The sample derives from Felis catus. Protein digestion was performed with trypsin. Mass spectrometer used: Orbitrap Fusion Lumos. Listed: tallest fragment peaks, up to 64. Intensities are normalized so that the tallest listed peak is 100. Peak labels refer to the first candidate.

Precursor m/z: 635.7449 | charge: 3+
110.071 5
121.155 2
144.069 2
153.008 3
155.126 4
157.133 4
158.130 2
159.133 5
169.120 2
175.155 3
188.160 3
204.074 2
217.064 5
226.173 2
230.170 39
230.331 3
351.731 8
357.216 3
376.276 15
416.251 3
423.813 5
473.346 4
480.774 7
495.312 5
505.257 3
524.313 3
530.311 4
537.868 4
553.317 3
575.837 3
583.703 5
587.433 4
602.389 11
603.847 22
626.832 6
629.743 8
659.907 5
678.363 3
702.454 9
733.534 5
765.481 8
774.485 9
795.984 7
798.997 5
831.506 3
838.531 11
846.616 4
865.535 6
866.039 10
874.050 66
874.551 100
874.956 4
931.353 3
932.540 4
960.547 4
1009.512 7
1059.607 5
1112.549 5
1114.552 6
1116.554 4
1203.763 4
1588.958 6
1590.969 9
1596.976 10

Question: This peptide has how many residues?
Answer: A total of 8 residues.

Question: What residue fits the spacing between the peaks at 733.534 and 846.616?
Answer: The separation is 113.082, consistent with leucine or isoleucine (L/I) at residue mass 113.084.

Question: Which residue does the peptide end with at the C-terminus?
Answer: It is lysine (K).

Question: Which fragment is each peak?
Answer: 376.276 y1, 733.534 y2, 846.616 y3, 423.813 y3^2+, 473.346 y4^2+, 537.868 y5^2+, 1203.763 y6, 602.389 y6^2+, 659.907 y7^2+, 587.433 b1, 702.454 b2, 351.731 b2^2+, 831.506 b3, 416.251 b3^2+, 960.547 b4, 480.774 b4^2+, 1059.607 b5, 530.311 b5^2+, 765.481 b7^2+, 932.540 a4, 629.743 prec-18^3+, 230.170 whole tag

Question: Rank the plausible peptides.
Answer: [TMT6plex]-K[TMT6plex]DEEVLK[TMT6plex]K[TMT6plex]
Probability correct: 99%
Other contenders: none